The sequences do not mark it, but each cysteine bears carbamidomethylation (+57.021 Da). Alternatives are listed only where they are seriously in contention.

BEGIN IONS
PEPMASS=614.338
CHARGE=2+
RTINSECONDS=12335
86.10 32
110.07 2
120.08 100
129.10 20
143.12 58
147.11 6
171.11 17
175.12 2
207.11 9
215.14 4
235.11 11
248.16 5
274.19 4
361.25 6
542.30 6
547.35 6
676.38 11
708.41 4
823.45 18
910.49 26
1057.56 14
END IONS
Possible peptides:
  GIFSFESVLTK (90%)
Monoisotopic mass: 1226.6547 Da
Share of listed intensity explained: 95%
Bond coverage: 8 of 10
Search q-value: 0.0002
Taxon: Pseudomonas putida
Annotation: 147.11 is y1, 248.16 is y2, 361.25 is y3, 547.35 is y5, 676.38 is y6, 823.45 is y7, 910.49 is y8, 1057.56 is y9, 171.11 is b2, 129.10 is y1-H2O, 143.12 is a2, 207.11 is int(FS-CO), 215.14 is int(LT), 235.11 is int(FS), 86.10 is L/I immonium, 120.08 is F immonium

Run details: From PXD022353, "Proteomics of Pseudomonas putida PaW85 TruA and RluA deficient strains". This sample is of Pseudomonas putida KT2440 origin. Sample conditions: strain: PaW85 (KT2440 isogenic); material: whole cells; genotype: rluA deletion; medium: M9 glucose + casamino acids; time: mid-log phase. Peptides were generated by digestion with trypsin. The mass spectrometer was LTQ Orbitrap XL.